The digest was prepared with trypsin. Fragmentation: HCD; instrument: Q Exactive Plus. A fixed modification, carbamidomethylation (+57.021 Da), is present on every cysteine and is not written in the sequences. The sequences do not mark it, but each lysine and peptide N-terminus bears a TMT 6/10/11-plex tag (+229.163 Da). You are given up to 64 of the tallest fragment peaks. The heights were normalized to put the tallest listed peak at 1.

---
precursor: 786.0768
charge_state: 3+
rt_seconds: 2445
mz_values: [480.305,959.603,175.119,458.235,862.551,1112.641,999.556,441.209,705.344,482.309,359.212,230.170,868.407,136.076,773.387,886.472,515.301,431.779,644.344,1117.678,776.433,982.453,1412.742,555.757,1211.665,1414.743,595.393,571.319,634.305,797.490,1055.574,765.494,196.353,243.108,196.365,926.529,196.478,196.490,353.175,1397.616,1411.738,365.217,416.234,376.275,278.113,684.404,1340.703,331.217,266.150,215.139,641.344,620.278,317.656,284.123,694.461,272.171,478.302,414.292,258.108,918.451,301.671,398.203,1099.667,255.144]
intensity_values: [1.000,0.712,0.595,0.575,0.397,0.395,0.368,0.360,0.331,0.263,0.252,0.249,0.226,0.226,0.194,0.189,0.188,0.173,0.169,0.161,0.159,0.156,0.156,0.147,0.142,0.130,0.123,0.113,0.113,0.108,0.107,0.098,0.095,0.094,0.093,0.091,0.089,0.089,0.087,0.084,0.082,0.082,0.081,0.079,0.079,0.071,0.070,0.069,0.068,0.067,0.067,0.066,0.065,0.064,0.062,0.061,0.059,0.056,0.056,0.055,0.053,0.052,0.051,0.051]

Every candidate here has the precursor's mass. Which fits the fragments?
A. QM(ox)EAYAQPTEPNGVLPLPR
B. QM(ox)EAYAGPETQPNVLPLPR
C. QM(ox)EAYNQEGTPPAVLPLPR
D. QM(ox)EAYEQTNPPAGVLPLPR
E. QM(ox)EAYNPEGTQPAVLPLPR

Option: C; peptide: QM(ox)EAYNQEGTPPAVLPLPR. The b and y ions that match come to 8 for A, 8 for B, 16 for C, 8 for D and 12 for E.

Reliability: confident
Fragment matches: Y immonium = 136.076 | y1 = 175.119 | tag ion = 230.170 | int NQ = 243.108 | y2-NH3 = 255.144 | int QE = 258.108 | int PPA = 266.150 | y2 = 272.171 | int YN = 278.113 | int PPAV = 365.217 | y8²⁺ = 431.779 | int PPAVL = 478.302 | y9²⁺ = 480.305 | y4 = 482.309 | y5 = 595.393 | b3 = 634.305 | b4-CH4SO = 641.344 | y6 = 694.461 | b4 = 705.344 | y7 = 765.494 | y8 = 862.551 | b5 = 868.407 | b6-CH4SO = 918.451 | y9 = 959.603 | b6 = 982.453 | y11-H2O = 1099.667 | y11 = 1117.678 | b10 = 1397.616